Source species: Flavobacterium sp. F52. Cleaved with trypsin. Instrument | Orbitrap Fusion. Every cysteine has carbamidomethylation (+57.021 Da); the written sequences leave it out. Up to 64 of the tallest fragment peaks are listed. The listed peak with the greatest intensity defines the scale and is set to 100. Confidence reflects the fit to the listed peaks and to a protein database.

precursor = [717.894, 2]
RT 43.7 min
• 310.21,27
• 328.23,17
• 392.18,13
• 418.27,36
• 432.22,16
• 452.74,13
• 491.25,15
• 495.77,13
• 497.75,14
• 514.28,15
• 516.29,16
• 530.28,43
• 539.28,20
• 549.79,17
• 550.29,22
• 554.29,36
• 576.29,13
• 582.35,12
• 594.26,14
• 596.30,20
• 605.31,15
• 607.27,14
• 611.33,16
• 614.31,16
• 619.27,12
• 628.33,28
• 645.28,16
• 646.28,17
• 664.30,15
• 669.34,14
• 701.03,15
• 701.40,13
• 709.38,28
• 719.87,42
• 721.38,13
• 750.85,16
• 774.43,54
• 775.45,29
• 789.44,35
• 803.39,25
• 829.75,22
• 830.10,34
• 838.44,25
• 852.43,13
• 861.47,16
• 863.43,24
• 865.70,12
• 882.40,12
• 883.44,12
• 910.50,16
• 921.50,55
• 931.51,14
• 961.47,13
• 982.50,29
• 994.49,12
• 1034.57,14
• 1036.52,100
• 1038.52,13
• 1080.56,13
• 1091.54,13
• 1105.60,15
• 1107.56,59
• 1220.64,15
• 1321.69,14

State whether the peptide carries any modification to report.
None to report.

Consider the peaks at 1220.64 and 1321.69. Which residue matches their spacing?
The gap is 101.05, which matches threonine (T), residue mass 101.05.

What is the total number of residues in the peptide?
Number of residues: 13.

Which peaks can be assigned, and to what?
418.27 -> y4; 774.43 -> y7; 921.50 -> y8; 1036.52 -> y9; 1107.56 -> y10; 554.29 -> y10++; 1220.64 -> y11; 1321.69 -> y12; 328.23 -> b3; 514.28 -> b5; 452.74 -> y8-NH3++; 310.21 -> b3-H2O; 709.38 -> parent-NH3++

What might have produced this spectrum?
ITLADFENIIASK
Match probability: 0.99

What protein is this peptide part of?
tRNA pseudouridine synthase A (truA, A0ABY0LT66, Flavobacterium anhuiense), residues 208 to 220.

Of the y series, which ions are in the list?
y4, y7, y8, y9, y10, y11 and y12.